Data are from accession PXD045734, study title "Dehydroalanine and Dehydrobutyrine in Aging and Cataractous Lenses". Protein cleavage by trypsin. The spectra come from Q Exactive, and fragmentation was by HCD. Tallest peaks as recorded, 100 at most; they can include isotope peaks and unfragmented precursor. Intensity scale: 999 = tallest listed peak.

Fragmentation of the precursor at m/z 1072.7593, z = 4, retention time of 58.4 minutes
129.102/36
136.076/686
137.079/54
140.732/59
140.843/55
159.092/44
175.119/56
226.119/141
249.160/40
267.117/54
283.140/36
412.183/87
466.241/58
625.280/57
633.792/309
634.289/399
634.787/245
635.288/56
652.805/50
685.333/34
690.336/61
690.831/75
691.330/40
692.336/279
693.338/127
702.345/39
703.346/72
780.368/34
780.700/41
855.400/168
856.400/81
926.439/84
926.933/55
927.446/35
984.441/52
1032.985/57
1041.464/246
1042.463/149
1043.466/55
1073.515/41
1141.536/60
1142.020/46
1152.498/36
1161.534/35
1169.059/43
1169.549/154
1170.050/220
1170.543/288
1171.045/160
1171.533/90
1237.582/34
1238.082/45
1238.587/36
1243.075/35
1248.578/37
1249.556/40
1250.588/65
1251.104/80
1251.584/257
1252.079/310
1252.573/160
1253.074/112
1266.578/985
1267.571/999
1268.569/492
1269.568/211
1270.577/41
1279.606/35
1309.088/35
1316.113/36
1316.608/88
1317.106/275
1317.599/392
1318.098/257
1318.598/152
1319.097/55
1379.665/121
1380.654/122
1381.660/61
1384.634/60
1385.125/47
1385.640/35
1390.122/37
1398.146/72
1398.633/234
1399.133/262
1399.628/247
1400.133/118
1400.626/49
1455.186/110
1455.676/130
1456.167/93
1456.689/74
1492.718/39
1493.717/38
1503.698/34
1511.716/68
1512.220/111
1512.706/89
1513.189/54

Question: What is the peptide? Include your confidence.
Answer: C(+57.02)N(+0.98)SIKVEGGTWAVYERPN(+0.98)FAGYMYILPQGEYPEYQR [98%]

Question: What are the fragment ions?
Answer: y10 isotope = 1267.571, y10 = 1266.578, Y immonium = 136.076, y10 2nd isotope = 1268.569, y10++ isotope = 634.289, b23++ isotope = 1317.599, b22++ isotope = 1252.079, y10++ = 633.792, y5 = 692.336, b23++ = 1317.106, b24++ isotope = 1399.133, b23++ 2nd isotope = 1318.098, b22++ = 1251.584, b24++ 2nd isotope = 1399.628, y8 = 1041.464, y10++ 2nd isotope = 634.787, b24++ = 1398.633, y10 3rd isotope = 1269.568, y6 = 855.400, b22++ 2nd isotope = 1252.573, b23++ 3rd isotope = 1318.598, y8 isotope = 1042.463, internal-PQ = 226.119, b25++ isotope = 1455.676, y5 isotope = 693.338, y11 = 1379.665, b24++ 3rd isotope = 1400.133, b22++ 3rd isotope = 1253.074, b26++ isotope = 1512.220, b25++ = 1455.186, b25++ 2nd isotope = 1456.167, internal-PQGE = 412.183, b16++ = 926.439, y6 isotope = 856.400, b6 = 703.346, b26++ = 1511.716, y11++ = 690.336, b20++ = 1141.536, y3 = 466.241, y10-NH3++ = 625.280, y10++ 3rd isotope = 635.288, y1 = 175.119, b16++ isotope = 926.933, y8 2nd isotope = 1043.466, Y immonium isotope = 137.079, y7 = 984.441, b12++ = 652.805, W immonium = 159.092, b21+++ isotope = 780.700, y10-NH3 = 1249.556, b13++ = 702.345, y10-H2O = 1248.578, b24-NH3++ = 1390.122, y9-NH3 = 1152.498, internal-PQG = 283.140, b21-NH3++ = 1161.534, b22-NH3++ = 1243.075, b21+++ = 780.368, b6-H2O = 685.333